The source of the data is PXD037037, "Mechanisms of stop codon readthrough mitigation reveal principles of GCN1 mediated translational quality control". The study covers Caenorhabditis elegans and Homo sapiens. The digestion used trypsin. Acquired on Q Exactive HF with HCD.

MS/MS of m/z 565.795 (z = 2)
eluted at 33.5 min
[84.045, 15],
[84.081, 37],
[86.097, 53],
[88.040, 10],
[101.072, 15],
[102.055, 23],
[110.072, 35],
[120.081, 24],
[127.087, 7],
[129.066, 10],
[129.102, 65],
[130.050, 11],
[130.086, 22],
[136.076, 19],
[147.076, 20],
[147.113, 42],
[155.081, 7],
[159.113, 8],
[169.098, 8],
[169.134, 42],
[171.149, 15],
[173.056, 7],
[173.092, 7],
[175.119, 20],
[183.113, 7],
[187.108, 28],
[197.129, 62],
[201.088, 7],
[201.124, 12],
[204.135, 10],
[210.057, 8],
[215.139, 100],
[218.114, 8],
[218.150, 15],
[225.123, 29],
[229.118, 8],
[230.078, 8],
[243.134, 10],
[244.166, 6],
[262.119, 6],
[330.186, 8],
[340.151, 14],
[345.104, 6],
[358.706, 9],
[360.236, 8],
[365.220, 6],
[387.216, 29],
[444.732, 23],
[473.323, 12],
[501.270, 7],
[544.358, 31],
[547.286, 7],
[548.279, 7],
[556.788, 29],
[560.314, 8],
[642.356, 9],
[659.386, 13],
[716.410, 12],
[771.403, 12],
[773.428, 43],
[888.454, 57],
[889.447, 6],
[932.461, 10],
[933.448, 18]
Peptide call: ELDGGDALRGK, 0.99
Modifications: none
Formula: C46H79N15O18
Theoretical neutral mass: 1129.5728 Da
Share of listed intensity explained: 63%
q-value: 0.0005
Order not fixed by the main ion series: none
Fragment ions: y(1) at 147.113; y(2) at 204.135; y(3) at 360.236; y(4) at 473.323; y(5) at 544.358; y(6) at 659.386; y(7) at 716.410; y(7)^2 at 358.706; y(8) at 773.428; y(8)^2 at 387.216; y(9) at 888.454; y(9)^2 at 444.732; y(10)^2 at 501.270; b(2) at 243.134; y(1)-H2O at 129.102; y(1)-NH3 at 130.086; y(2)-NH3 at 187.108; y(6)-NH3 at 642.356; b(2)-H2O at 225.123; b(3)-H2O at 340.151; a(1) at 102.055; a(2) at 215.139; p-H2O^2 at 556.788; internal DG at 173.056; internal LD-CO at 201.124; internal LD at 229.118; internal DGG at 230.078; internal DGGD at 345.104; immonium E-H2O at 84.045; immonium K-NH3 at 84.081; immonium L/I at 86.097; immonium D at 88.040